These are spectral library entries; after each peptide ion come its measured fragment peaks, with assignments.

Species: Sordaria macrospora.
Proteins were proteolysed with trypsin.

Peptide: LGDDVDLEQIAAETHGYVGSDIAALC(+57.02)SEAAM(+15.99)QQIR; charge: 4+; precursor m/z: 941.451
picco 270.1084: 498
picco 288.2027: 726 y2
picco 294.1811: 610
picco 302.1490: 630
picco 314.1826: 530
picco 342.1764: 3444
picco 359.1548: 518 internal VGSD
picco 373.1876: 615 y6-NH3 2+
picco 401.1621: 577 b4
picco 416.2631: 690 y3
picco 444.2234: 754
picco 544.3216: 1260 y4
picco 554.2966: 6303
picco 615.2597: 590 b6
picco 627.3516: 593
picco 646.2767: 589
picco 691.3563: 1670 y5
picco 698.3899: 972 y6-CH4SO
picco 762.3969: 2759 y6
picco 769.4305: 1435 y7-CH4SO
picco 833.4321: 3276 y7
picco 898.4639: 613
picco 962.4702: 1677 y8
picco 970.3975: 702
picco 970.9225: 571
picco 979.5578: 605
picco 985.4845: 2073
picco 1049.5045: 3527 y9
picco 1089.5972: 1247
picco 1090.5734: 536
picco 1098.5159: 680 b10
picco 1100.5039: 651
picco 1116.6084: 603
picco 1139.1084: 693
picco 1139.6274: 630
picco 1145.5345: 1664 y10-CH4SO
picco 1201.5405: 525
picco 1209.5374: 3549 y10
picco 1211.5264: 597
picco 1221.5800: 677
picco 1253.6619: 893
picco 1272.5740: 514
picco 1322.6088: 588 y11
picco 1324.7258: 720
picco 1325.6936: 556
picco 1329.6206: 479
picco 1407.5570: 603
picco 1437.7839: 698
picco 1520.6323: 490
picco 1537.8586: 906
picco 1538.8260: 813
picco 1624.8611: 892
picco 1811.7561: 697
picco 1827.8167: 1329 b17
picco 1926.8979: 1529 b18
picco 1993.0635: 1265
picco 2086.8743: 735
picco 2091.1357: 9999
picco 2177.1543: 1043
picco 2185.9854: 9311 b21
picco 2281.9937: 743
picco 2299.0371: 1247 b22
picco 2371.0745: 1149
picco 2424.2573: 892
Assignment confidence: probable, 90%

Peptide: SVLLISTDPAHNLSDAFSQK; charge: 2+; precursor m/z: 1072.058
picco 147.1114: 587 y1
picco 159.1131: 1110 a2
picco 187.1081: 2617 b2
picco 199.1805: 596 internal LL-CO
picco 227.1752: 1394 internal LL
picco 255.1703: 807
picco 257.1614: 411 y2-H2O
picco 258.1444: 640 y2-NH3
picco 275.1729: 494 y2
picco 282.1818: 529 b3-H2O
picco 300.1918: 9999 b3
picco 362.2029: 2425 y3
picco 385.2813: 1255 a4
picco 395.2654: 1434 b4-H2O
picco 413.2762: 6503 b4
picco 508.3490: 491 b5-H2O
picco 509.2735: 931 y4
picco 526.3600: 1280 b5
picco 580.3109: 2264 y5
picco 583.3468: 435
picco 613.3944: 488 b6
picco 657.8221: 439 y12 2+
picco 658.3277: 892
picco 695.3383: 672 y6
picco 735.3462: 969
picco 782.3682: 1461 y7
picco 809.3918: 529 y15 2+
picco 809.8840: 1242
picco 836.3953: 514
picco 866.4203: 891
picco 895.4562: 964 y8
picco 922.9639: 1093
picco 953.4430: 439
picco 979.5017: 1278
picco 1009.5016: 2048 y9
picco 1038.4574: 553
picco 1040.4877: 375
picco 1054.5385: 438
picco 1063.5620: 893 p-NH3 2+
picco 1134.6128: 364 b11
picco 1146.5594: 1462 y10
picco 1169.5284: 684
picco 1297.6218: 1485 y12-NH3
picco 1314.6439: 9794 y12
picco 1361.7330: 402 b13
picco 1362.7361: 497 b13 M+1
picco 1429.6809: 997 y13
picco 1430.6733: 1614 y13 M+1
picco 1449.7598: 424
picco 1530.7233: 990 y14
picco 1531.7263: 1755 y14 M+1
picco 1563.8007: 799 b15
picco 1564.8037: 1061 b15 M+1
picco 1565.7195: 451
picco 1600.7404: 795 y15-NH3
picco 1617.7584: 2688 y15
picco 1618.7485: 7099
picco 1635.8345: 1080
picco 1713.8281: 608 y16-NH3
picco 1730.8319: 1317 y16
picco 1731.8350: 1988 y16 M+1
picco 1782.8900: 1115
picco 1843.9415: 1017 y17
picco 1868.9358: 579 b18
Assignment confidence: secure, 99%

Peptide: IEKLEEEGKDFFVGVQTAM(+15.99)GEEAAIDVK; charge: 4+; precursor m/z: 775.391
picco 215.1391: 1416 a2
picco 217.1366: 1582
picco 219.0807: 384 internal AM(+15.99)
picco 233.1318: 3440
picco 240.1341: 828
picco 243.1344: 1715 b2
picco 246.1812: 3918 y2
picco 261.1272: 969
picco 270.1428: 399
picco 277.1538: 407
picco 313.1870: 404
picco 334.1064: 804 internal M(+15.99)GE
picco 361.2083: 3344 y3
picco 368.1931: 380
picco 371.2321: 383 b3
picco 410.1714: 385 internal DFF
picco 459.2191: 408
picco 474.2924: 1736 y4
picco 484.3130: 1277 b4
picco 539.3306: 3623
picco 539.7582: 802 y10 2+
picco 545.3303: 2905 y5
picco 613.3588: 1409 b5
picco 616.3667: 3271 y6
picco 683.2972: 404
picco 702.3928: 2536
picco 727.3941: 473 y7-H2O
picco 733.3604: 431 b12 2+
picco 742.3927: 1191 b6
picco 745.4098: 4834 y7
picco 762.3752: 381
picco 797.3943: 388
picco 817.4150: 1348 y16 2+
picco 861.4435: 543
picco 871.4401: 1483 b7
picco 874.4445: 1460 y8
picco 912.4360: 639
picco 918.4686: 1975
picco 929.4200: 1164
picco 931.4724: 9999 y9
picco 952.4441: 381
picco 966.9857: 825 b17-NH3 2+
picco 1000.4496: 856
picco 1009.4606: 459
picco 1014.5105: 2461 y10-CH4SO
picco 1032.9894: 477
picco 1065.5361: 1761
picco 1078.5081: 7787 y10
picco 1085.5334: 1110
picco 1136.5698: 839
picco 1147.5331: 444
picco 1149.5417: 2042 y11
picco 1171.5747: 379 b10
picco 1186.5917: 887 y12-CH4SO
picco 1250.5823: 1455 y12
picco 1265.6115: 486
picco 1271.6294: 904
picco 1363.5913: 448
picco 1379.6494: 399
picco 1465.6787: 461
picco 1564.7341: 514
picco 1564.7847: 1199 b13
picco 1621.8037: 4899 b14
picco 1720.8761: 3171 b15
Assignment confidence: secure, 99%

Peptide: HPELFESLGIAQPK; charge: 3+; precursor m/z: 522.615
picco 110.0694: 472 imm(H)
picco 120.0807: 2563 imm(F)
picco 128.1064: 193
picco 136.0754: 147
picco 143.1176: 1338 internal LG-CO
picco 147.1127: 441 y1
picco 155.1179: 138
picco 159.0756: 214
picco 171.1122: 979 internal LG
picco 173.1280: 3964 internal SL-CO
picco 181.0597: 312
picco 183.0758: 162
picco 199.0710: 465
picco 200.1029: 652 internal AQ
picco 201.1229: 627 internal SL
picco 226.1544: 1018 y2-H2O
picco 227.1015: 379 internal PE
picco 235.1182: 1878 b2
picco 242.1496: 459 internal GIA
picco 244.1644: 6118 y2
picco 257.1955: 1048
picco 259.1755: 598
picco 277.1168: 166 internal FE
picco 340.1837: 412 internal PEL
picco 346.1486: 1653 b3-H2O
picco 354.2127: 510 y3-H2O
picco 355.1960: 823 y3-NH3
picco 364.1568: 311 b3
picco 367.1948: 156
picco 370.2070: 459 internal GIAQ
picco 372.2231: 312 y3
picco 443.2596: 2815 y4
picco 449.2482: 177 a4
picco 459.2346: 574 b4-H2O
picco 477.2437: 2258 b4
picco 500.2307: 152
picco 545.2920: 173
picco 556.3444: 1294 y5
picco 569.3389: 274
picco 578.3095: 218
picco 596.3221: 441
picco 606.3047: 726 b5-H2O
picco 613.3643: 9999 y6
picco 616.2947: 147 internal PELFE
picco 624.3121: 2531 b5
picco 674.3376: 367
picco 683.3468: 1335
picco 703.3260: 191 internal PELFES
picco 707.3481: 209
picco 726.4463: 626 y7
picco 732.8820: 181
picco 735.3440: 933 b6-H2O
picco 753.3533: 2198 b6
picco 778.3340: 640
picco 794.3771: 412
picco 804.3679: 1882
picco 812.3931: 387 a7
picco 813.4921: 739
picco 822.3760: 4946 b7-H2O
picco 840.3885: 2842 b7
picco 935.4462: 159
picco 992.4714: 491 b9-H2O
picco 1010.4891: 1119 b9
picco 1122.5164: 146
Assignment confidence: secure, 99%

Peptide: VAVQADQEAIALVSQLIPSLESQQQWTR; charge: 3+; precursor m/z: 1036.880
picco 216.0988: 290 internal SQ
picco 270.1825: 105 b3
picco 276.1658: 164 y2
picco 297.1541: 108
picco 329.1814: 179 internal SQL
picco 462.2488: 157 y3
picco 513.2661: 210
picco 588.3134: 122
picco 680.3318: 455 y11 2+
picco 680.8456: 152
picco 698.3798: 136
picco 718.3574: 177 y5
picco 841.4073: 128 b8
picco 846.4239: 105 y6
picco 912.4421: 420 b9
picco 933.4474: 942 y7
picco 1025.5244: 532 b10
picco 1062.4963: 230 y8
picco 1063.4702: 128
picco 1096.5549: 2444 b11
picco 1209.6388: 1075 b12
picco 1262.5969: 135 y10
picco 1308.7214: 487 b13
picco 1342.6191: 160 y11-NH3
picco 1359.6655: 9999 y11
picco 1361.6589: 665
picco 1374.7783: 145
picco 1472.7247: 979 y12
picco 1608.0800: 151
picco 1693.2272: 162
picco 1979.1595: 135
Assignment confidence: secure, 99%